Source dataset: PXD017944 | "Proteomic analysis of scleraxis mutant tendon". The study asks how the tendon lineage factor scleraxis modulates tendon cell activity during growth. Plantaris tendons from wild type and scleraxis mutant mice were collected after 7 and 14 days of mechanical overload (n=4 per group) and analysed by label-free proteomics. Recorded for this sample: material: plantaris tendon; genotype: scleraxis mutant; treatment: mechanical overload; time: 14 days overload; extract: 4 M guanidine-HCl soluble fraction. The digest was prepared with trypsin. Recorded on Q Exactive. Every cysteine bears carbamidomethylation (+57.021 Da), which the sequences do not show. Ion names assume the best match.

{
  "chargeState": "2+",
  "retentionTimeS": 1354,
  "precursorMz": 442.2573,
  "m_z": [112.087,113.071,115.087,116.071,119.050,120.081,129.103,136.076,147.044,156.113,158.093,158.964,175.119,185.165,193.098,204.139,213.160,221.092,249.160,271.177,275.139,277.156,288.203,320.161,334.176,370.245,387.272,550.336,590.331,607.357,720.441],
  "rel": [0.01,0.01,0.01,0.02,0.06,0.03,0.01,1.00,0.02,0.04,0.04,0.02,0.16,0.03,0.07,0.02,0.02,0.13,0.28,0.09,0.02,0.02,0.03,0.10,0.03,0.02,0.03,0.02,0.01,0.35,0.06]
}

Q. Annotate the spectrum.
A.
* 112.087 = imm R-NH3
* 136.076 = imm Y
* 158.093 = y1-NH3
* 175.119 = y1
* 185.165 = internal VI-CO
* 193.098 = internal GY-CO
* 213.160 = internal VI
* 221.092 = internal GY
* 249.160 = a2
* 271.177 = y2-NH3
* 277.156 = b2
* 288.203 = y2
* 320.161 = internal GYV
* 334.176 = b3
* 370.245 = y3-NH3
* 387.272 = y3
* 550.336 = y4
* 590.331 = y5-NH3
* 607.357 = y5
* 720.441 = y6

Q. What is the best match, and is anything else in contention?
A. YIGYVIR
Estimated confidence: 0.99

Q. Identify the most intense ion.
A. m/z 136.076, ion imm Y, the immonium ion of tyrosine.